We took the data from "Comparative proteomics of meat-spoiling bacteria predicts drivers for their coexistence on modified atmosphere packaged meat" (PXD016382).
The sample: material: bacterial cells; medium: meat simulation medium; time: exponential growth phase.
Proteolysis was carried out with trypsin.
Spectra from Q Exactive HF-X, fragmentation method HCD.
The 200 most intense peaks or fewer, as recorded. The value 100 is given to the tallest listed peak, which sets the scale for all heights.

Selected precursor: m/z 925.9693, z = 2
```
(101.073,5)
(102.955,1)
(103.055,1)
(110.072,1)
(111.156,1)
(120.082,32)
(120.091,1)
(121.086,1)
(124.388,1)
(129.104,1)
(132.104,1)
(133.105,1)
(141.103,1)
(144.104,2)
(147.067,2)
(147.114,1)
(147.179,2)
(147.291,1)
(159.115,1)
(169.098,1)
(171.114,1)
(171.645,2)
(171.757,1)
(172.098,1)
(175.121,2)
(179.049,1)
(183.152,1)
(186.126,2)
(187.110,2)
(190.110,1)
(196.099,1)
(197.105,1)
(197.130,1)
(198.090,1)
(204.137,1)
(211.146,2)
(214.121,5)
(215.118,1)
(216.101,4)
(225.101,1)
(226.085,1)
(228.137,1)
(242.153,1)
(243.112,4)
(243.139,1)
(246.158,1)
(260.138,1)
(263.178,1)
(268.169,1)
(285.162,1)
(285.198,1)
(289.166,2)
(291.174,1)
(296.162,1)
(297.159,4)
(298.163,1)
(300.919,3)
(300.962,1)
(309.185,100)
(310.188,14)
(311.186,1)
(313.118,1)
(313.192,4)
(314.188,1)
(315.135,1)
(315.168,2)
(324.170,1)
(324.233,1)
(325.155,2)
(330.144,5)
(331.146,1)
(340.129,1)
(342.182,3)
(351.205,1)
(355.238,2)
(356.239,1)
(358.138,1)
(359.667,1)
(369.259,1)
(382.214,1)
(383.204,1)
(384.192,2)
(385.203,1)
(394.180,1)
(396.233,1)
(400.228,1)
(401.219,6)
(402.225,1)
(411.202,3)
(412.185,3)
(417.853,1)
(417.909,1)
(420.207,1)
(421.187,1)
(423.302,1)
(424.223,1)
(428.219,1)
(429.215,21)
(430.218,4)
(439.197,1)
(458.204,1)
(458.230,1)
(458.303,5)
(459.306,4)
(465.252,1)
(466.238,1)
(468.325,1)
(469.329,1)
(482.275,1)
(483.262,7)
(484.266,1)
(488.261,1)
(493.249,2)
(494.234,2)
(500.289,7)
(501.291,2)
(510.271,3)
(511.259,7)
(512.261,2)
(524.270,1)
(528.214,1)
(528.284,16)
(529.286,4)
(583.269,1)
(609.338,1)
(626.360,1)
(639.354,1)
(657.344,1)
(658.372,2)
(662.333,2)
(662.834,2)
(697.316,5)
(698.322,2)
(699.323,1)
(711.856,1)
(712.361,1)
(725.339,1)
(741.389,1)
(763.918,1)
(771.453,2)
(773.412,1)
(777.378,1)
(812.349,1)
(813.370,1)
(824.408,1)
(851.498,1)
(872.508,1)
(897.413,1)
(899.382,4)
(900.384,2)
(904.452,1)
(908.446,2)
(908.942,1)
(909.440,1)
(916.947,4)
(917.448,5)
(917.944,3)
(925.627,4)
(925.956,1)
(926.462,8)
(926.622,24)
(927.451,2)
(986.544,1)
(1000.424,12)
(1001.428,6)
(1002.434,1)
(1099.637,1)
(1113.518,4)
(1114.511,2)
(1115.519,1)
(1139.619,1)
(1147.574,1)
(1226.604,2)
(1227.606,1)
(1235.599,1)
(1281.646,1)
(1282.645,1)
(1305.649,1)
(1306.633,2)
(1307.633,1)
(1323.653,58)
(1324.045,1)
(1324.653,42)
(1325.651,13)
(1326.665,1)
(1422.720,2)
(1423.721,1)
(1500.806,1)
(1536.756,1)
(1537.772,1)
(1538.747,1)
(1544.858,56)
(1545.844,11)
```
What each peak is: {"175.121": "y1", "289.166": "y3", "420.207": "y4", "583.269": "y5", "697.316": "y6", "812.349": "y7", "899.382": "y8", "1000.424": "y9", "1113.518": "y10", "1226.604": "y11", "1323.653": "y12", "662.333": "y12++", "1422.720": "y13", "711.856": "y13++", "1536.756": "y14", "187.110": "b2", "315.168": "b3", "429.215": "b4", "528.284": "b5", "851.498": "b8", "215.118": "y2-NH3", "1305.649": "y12-H2O", "1306.633": "y12-NH3", "824.408": "y15-NH3++", "169.098": "b2-H2O", "297.159": "b3-H2O", "411.202": "b4-H2O", "412.185": "b4-NH3", "510.271": "b5-H2O", "511.259": "b5-NH3", "159.115": "a2", "401.219": "a4", "500.289": "a5", "324.233": "int PLI", "330.144": "int SQN", "342.182": "int QNV", "423.302": "int VPLI", "101.073": "imm. Q", "298.163": "b3-H2O M+1", "331.146": "int SQN M+1", "402.225": "a4 M+1", "430.218": "b4 M+1", "501.291": "a5 M+1", "512.261": "b5-NH3 M+1", "529.286": "b5 M+1", "662.834": "y12++ M+1", "698.322": "y6 M+1", "699.323": "y6 M+2", "712.361": "y13++ M+1", "900.384": "y8 M+1", "1001.428": "y9 M+1", "1002.434": "y9 M+2", "1114.511": "y10 M+1", "1115.519": "y10 M+2", "1227.606": "y11 M+1", "1307.633": "y12-NH3 M+1", "1324.653": "y12 M+1", "1325.651": "y12 M+2", "1326.665": "y12 M+3", "1423.721": "y13 M+1", "1537.772": "y14 M+1"}
Top hit: VSQNVPLITSDNYMGGR, 0.99
Theoretical neutral mass: 1849.8992 Da; Error: +13.4 ppm; Share of listed intensity explained: 42%; Backbone bonds with an ion: 14 of 16; Measured neutral mass: 1849.924 Da; Residues whose order the peaks leave open: V1-S2